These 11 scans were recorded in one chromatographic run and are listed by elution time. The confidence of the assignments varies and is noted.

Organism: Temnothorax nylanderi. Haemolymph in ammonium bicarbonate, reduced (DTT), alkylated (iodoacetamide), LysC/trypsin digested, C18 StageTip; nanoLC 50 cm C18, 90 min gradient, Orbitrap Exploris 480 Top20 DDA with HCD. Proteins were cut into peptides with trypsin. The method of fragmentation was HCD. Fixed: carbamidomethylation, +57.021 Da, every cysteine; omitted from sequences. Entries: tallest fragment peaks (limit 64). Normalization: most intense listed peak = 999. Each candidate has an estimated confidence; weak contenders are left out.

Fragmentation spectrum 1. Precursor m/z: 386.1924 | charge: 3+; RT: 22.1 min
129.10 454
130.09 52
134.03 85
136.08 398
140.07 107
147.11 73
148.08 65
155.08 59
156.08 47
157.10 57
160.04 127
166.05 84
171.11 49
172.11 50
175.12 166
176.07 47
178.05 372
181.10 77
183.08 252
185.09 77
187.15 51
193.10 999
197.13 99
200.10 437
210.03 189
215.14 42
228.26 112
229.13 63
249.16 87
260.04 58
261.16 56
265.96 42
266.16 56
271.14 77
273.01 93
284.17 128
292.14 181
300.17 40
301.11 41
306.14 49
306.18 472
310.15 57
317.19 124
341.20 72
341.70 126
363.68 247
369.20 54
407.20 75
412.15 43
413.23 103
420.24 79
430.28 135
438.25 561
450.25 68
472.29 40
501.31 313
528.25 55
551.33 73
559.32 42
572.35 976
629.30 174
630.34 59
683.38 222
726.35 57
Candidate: ETLSPTDHTR
Chance of being right: 90%
Other possibilities: none
Peak annotations: 175.12: y1, 363.68: y6²⁺, 407.20: y7²⁺, 413.23: y3, 528.25: y4, 726.35: y6
Likely co-fragmented peptide: AQAALAAR/2 at m/z 386.23, with 200.10: b2, 271.14: b3, 317.19: y3, 430.28: y4, 501.31: y5, 572.35: y6

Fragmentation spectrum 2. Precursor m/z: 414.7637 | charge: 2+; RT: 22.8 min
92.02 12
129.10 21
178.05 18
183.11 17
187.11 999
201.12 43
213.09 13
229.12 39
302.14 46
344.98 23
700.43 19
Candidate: KPLTIEK
Chance of being right: 60%
Other possibilities: none
Peak annotations: 129.10: y1-H2O, 700.43: y6

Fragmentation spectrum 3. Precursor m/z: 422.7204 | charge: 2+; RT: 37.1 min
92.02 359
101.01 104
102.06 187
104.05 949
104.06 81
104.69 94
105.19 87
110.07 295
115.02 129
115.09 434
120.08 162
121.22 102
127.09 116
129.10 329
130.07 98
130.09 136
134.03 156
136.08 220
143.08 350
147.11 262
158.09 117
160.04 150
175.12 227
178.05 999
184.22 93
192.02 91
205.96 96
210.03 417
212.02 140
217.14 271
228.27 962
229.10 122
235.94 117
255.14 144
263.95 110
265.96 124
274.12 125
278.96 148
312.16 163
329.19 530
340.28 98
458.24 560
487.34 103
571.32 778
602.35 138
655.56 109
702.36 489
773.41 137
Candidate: AAMLEGPR
Chance of being right: 99%
Other possibilities: none
Peak annotations: 102.06: Imm-E, 104.05: Imm-M, 115.09: a2, 143.08: b2, 158.09: y1-NH3, 175.12: y1, 255.14: y2-NH3, 274.12: b3, 312.16: y3-NH3, 329.19: y3, 458.24: y4, 571.32: y5, 702.36: y6

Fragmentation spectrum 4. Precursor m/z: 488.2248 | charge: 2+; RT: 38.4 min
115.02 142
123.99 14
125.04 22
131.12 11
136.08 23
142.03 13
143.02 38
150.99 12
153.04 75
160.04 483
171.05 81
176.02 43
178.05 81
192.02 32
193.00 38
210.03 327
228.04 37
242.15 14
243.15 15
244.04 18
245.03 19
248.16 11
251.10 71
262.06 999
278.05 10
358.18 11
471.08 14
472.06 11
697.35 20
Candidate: DYNTSFTK
Chance of being right: 90%
Other possibilities: none
Peak annotations: 136.08: Imm-Y, 248.16: y2, 251.10: a2, 697.35: y6

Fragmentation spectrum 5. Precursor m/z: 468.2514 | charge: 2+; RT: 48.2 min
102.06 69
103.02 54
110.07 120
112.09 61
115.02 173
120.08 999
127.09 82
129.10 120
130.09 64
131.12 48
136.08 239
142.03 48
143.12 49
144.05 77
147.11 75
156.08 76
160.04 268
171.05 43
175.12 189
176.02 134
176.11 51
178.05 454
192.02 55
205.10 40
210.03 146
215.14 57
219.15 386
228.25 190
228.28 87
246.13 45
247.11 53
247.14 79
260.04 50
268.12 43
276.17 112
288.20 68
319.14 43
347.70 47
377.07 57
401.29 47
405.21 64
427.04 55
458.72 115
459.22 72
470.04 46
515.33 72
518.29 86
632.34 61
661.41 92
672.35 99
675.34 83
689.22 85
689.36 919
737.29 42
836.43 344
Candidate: VFGNLETR
Chance of being right: 99%
Other possibilities: none
Peak annotations: 102.06: Imm-E, 112.09: Imm-R-NH3, 120.08: Imm-F, 175.12: y1, 205.10: internal FG, 219.15: a2, 247.14: b2, 276.17: y2, 319.14: internal FGN, 405.21: y3, 518.29: y4, 632.34: y5, 689.36: y6, 836.43: y7

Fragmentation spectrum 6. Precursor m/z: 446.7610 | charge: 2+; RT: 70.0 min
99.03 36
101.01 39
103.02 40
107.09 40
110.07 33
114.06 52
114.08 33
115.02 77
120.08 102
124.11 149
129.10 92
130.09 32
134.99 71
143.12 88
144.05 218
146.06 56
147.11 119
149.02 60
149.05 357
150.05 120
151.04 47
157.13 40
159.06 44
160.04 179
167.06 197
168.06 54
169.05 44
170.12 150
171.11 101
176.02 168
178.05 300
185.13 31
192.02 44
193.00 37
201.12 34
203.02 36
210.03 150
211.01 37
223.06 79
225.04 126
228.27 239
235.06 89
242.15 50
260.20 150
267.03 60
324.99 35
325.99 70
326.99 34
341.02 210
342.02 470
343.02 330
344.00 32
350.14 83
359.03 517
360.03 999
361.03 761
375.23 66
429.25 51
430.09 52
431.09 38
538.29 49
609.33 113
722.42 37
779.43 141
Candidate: LGLAYDLK
Chance of being right: 90%
Other possibilities: none
Peak annotations: 129.10: y1-H2O, 130.09: y1-NH3, 143.12: a2, 147.11: y1, 171.11: b2, 260.20: y2, 375.23: y3, 538.29: y4, 609.33: y5, 722.42: y6, 779.43: y7

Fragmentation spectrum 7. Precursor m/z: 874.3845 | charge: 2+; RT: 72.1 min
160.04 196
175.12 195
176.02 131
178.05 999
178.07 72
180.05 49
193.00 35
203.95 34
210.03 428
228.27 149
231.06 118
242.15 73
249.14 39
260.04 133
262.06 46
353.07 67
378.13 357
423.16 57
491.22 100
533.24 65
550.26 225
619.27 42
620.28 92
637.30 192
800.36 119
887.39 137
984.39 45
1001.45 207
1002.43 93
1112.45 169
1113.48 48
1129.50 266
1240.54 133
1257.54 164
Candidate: DDFLQQNSYSPYDR
Chance of being right: 99%
Other possibilities: none
Peak annotations: 175.12: y1, 231.06: b2, 242.15: internal LQ, 378.13: b3, 491.22: b4, 533.24: y4-NH3, 550.26: y4, 619.27: b5, 620.28: y5-NH3, 637.30: y5, 800.36: y6, 887.39: y7, 1001.45: y8, 1129.50: y9, 1240.54: y10-NH3, 1257.54: y10

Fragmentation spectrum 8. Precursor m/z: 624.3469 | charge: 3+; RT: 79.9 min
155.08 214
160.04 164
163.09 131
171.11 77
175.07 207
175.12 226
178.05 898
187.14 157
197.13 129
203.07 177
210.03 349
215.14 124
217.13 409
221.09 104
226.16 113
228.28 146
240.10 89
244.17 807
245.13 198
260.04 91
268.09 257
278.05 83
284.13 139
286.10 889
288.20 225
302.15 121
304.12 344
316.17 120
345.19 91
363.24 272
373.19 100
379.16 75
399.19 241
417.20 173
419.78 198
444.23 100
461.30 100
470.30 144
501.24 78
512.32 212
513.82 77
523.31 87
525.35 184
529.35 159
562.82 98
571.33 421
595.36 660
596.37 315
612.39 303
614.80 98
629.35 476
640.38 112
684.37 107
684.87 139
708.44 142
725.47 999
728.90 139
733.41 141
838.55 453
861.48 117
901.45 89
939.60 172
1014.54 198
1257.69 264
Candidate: IGPFAQPDAIQHAPALPK
Chance of being right: 90%
Other possibilities: none
Peak annotations: 171.11: b2, 226.16: y2-H2O, 244.17: y2, 523.31: y10²⁺, 525.35: y5, 596.37: y6, 629.35: y12²⁺, 684.37: y13-H2O²⁺, 684.87: y13-NH3²⁺, 728.90: y14²⁺, 861.48: y8, 1257.69: y12

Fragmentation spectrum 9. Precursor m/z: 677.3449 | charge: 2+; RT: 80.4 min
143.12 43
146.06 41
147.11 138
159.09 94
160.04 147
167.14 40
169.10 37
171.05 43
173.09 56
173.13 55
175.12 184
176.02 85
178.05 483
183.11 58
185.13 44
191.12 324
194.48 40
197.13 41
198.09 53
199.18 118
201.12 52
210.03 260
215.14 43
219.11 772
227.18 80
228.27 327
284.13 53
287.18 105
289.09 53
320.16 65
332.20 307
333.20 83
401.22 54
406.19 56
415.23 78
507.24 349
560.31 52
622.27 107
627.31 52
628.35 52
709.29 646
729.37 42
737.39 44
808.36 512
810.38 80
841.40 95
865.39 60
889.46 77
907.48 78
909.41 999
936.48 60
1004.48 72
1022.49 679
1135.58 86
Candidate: FAILTVSDTCAR
Chance of being right: 99%
Other possibilities: none
Peak annotations: 173.13: internal TV-CO, 175.12: y1, 183.11: internal TV-H2O, 185.13: internal AI, 191.12: a2, 197.13: internal LT-H2O, 199.18: internal IL-CO, 201.12: internal TV, 215.14: internal LT, 219.11: b2, 227.18: internal IL, 332.20: b3, 406.19: y3, 507.24: y4, 622.27: y5, 709.29: y6, 808.36: y7, 909.41: y8, 1004.48: y9-H2O, 1022.49: y9, 1135.58: y10

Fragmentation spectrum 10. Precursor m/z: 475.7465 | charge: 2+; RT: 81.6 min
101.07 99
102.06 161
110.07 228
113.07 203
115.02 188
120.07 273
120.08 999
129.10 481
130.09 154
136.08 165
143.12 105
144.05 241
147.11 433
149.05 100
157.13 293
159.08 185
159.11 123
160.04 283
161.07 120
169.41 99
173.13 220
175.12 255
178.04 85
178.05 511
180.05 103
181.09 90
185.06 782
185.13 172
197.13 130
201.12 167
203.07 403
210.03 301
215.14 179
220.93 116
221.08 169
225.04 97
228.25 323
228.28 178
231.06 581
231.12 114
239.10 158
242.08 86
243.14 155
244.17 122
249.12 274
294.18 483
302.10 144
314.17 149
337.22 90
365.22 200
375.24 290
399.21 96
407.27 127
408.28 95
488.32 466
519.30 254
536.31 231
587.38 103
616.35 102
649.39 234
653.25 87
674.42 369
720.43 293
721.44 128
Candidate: DDAIELFK
Chance of being right: 99%
Other possibilities: none
Peak annotations: 102.06: Imm-E, 120.08: Imm-F, 129.10: y1-H2O, 130.09: y1-NH3, 147.11: y1, 203.07: a2, 231.06: b2, 294.18: y2, 302.10: b3, 407.27: y3, 536.31: y4, 649.39: y5, 720.43: y6

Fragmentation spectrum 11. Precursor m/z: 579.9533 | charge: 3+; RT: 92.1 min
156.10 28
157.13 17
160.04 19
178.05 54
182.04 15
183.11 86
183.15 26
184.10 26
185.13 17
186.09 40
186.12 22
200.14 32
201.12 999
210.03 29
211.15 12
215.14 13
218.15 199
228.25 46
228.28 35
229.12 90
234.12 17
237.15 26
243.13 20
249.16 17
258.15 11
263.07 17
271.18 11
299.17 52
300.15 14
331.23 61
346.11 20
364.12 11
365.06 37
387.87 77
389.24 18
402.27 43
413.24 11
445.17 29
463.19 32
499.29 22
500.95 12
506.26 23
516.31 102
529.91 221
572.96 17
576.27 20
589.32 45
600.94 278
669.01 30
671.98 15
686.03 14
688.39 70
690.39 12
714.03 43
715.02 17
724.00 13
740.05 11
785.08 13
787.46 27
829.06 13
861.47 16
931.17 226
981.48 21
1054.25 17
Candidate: DM[Oxidation]TVLQSCVVAELEK
Chance of being right: 90%
Other possibilities: none
Peak annotations: 258.15: y2-H2O, 263.07: b2, 346.11: b3-H2O, 364.12: b3, 389.24: y3, 445.17: b4-H2O, 463.19: b4, 576.27: b5, 589.32: y5, 688.39: y6, 787.46: y7